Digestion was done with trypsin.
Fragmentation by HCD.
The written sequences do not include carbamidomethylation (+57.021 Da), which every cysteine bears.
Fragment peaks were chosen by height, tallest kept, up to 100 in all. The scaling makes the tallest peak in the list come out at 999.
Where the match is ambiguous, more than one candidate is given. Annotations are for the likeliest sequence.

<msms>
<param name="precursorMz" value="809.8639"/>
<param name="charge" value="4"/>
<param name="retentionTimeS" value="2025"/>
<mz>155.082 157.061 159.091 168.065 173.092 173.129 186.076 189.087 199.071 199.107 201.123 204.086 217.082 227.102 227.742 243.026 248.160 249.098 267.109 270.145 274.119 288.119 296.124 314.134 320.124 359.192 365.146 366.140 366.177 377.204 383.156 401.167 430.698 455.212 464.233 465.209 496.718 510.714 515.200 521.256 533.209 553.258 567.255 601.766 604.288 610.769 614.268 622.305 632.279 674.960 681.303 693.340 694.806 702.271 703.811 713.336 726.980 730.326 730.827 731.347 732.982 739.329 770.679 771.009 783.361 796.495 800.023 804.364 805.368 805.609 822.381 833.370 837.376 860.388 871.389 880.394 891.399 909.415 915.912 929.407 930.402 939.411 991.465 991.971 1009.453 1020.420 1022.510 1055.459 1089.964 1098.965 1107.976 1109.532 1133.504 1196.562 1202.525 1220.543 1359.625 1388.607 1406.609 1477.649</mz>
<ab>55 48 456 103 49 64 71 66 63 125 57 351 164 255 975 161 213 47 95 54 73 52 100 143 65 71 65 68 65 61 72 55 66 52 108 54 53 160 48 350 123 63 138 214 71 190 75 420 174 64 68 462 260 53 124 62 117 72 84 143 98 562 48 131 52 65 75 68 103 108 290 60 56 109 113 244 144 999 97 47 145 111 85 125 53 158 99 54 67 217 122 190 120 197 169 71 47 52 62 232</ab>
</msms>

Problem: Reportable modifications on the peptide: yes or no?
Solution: None.

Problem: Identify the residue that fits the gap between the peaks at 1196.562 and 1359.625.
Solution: Subtraction gives 163.063, which matches the residue mass of tyrosine (Y) (163.063).

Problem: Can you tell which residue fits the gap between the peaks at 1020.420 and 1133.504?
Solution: Peak-to-peak difference 113.084; matches leucine or isoleucine (L/I), residue mass 113.084.

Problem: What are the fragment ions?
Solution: {"248.16": "y_2", "377.20": "y_3", "464.23": "y_4", "521.26": "y_5", "622.31": "y_6", "693.34": "y_7", "822.38": "y_8", "909.42": "y_9", "455.21": "y_9++", "1109.53": "y_11", "1196.56": "y_12", "1359.63": "y_13", "880.39": "y_17++", "915.91": "y_18++", "267.11": "b_2", "533.21": "b_4", "632.28": "b_5", "731.35": "b_6", "366.18": "b_6++", "860.39": "b_7", "430.70": "b_7++", "1020.42": "b_8", "510.71": "b_8++", "1133.50": "b_9", "567.26": "b_9++", "1220.54": "b_10", "610.77": "b_10++", "1406.61": "b_11", "703.81": "b_11++", "1477.65": "b_12", "739.33": "b_12++", "939.41": "b_16++", "1107.98": "b_19++", "359.19": "y_3-H2O", "604.29": "y_6-H2O", "891.40": "y_9-H2O", "871.39": "y_17-H2O++", "249.10": "b_2-H2O", "515.20": "b_4-H2O", "614.27": "b_5-H2O", "713.34": "b_6-H2O", "1202.53": "b_10-H2O", "601.77": "b_10-H2O++", "1388.61": "b_11-H2O", "694.81": "b_11-H2O++", "730.33": "b_12-H2O++", "930.40": "b_16-H2O++", "1055.46": "b_18-H2O++", "1098.97": "b_19-H2O++", "805.61": "prec-NH3++++", "155.08": "int. AT-H2O", "173.09": "int. AT", "173.13": "int. IS-CO", "189.09": "int. ES-CO", "199.07": "int. ES-H2O", "199.11": "int. PE-CO", "201.12": "int. IS", "217.08": "int. ES", "227.10": "int. PE", "274.12": "int. CI", "288.12": "int. SEA", "296.12": "int. PES-H2O", "314.13": "int. PES", "401.17": "int. PESS", "159.09": "immonium W", "730.83": "b_12-H2O++ iso1"}

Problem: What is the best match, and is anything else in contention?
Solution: EHEHVVECISWAPESSYSSISEATGSETK, probability 99%

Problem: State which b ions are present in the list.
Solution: b2, b4, b5, b6, b7, b8, b9, b10, b11, b12, b16 and b19.

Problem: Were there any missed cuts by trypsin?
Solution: It has none.